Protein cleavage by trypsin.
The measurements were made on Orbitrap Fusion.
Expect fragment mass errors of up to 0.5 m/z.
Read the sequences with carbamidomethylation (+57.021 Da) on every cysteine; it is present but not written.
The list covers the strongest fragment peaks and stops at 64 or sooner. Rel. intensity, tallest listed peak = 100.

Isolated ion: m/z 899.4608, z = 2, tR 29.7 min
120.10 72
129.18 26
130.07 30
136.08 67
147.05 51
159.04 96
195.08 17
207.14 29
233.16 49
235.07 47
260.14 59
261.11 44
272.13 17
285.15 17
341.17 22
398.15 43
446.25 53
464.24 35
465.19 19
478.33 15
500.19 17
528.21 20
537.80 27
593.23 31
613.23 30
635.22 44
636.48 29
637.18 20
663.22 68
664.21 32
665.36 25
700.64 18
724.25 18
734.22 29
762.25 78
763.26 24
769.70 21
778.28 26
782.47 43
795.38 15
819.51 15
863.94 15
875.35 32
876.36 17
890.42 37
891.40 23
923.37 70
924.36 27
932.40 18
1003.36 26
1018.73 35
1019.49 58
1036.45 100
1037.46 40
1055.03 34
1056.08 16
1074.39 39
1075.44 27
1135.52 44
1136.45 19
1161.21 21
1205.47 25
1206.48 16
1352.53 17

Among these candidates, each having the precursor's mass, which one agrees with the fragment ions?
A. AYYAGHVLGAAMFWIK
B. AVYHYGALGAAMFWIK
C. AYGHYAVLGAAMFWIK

Answer A: AYYAGHVLGAAMFWIK. Counting the matched b and y ions gives 26 for A, 19 for B and 23 for C.

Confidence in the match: confident, 99%
Identified fragments: immonium F (120.10), y1-NH3 (130.07), immonium Y (136.08), y1 (147.05), immonium W (159.04), a2 (207.14), b2 (235.07), y2 (260.14), b3 (398.15), y3 (446.25), b11 2+ (537.80), y4 (593.23), a6 (635.22), b6 (663.22), b6 iso1 (664.21), y5 (724.25), a7 (734.22), b7 (762.25), b7 iso1 (763.26), y6-NH3 (778.28), y14 2+ (782.47), y6 (795.38), y15 2+ (863.94), b8 (875.35), b8 iso1 (876.36), p-H2O 2+ (890.42), y8 (923.37), y8 iso1 (924.36), b9 (932.40), b10 (1003.36), y9 (1036.45), y9 iso1 (1037.46), b11 (1074.39), b11 iso1 (1075.44), y10 (1135.52), y10 iso1 (1136.45), b12 (1205.47), b12 iso1 (1206.48), b13 (1352.53)